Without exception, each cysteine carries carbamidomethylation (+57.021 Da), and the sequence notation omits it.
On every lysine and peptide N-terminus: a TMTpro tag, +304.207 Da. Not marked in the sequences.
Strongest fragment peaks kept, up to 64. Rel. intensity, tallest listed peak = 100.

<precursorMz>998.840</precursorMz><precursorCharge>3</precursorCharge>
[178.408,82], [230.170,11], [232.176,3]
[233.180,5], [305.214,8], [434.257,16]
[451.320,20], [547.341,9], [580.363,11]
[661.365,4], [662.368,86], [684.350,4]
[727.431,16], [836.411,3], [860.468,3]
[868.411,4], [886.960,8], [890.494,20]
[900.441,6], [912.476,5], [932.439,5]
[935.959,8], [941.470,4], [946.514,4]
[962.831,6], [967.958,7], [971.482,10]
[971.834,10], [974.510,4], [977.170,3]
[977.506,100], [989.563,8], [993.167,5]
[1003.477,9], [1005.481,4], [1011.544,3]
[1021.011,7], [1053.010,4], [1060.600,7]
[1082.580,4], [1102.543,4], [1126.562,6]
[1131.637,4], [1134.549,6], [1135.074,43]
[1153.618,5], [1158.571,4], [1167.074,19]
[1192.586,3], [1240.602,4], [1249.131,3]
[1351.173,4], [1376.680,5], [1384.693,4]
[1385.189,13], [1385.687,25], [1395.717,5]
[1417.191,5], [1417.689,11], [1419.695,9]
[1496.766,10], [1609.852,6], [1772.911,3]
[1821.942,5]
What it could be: none found
Neutral mass: 2993.498 Da

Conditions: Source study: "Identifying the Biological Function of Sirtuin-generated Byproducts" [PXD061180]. In terms of species, the sample is from Homo sapiens. Conditions of this sample: strain: HCT116; material: cell lysate; extract: soluble fraction after 48-58 °C heat gradient; multiplexed treatments: water control, O-acetyl-ADP-ribose, ADP-ribose, nicotinamide, NAD, AMP (1 mM each). Protein cleavage by trypsin. Setup: Orbitrap Fusion Lumos, HCD.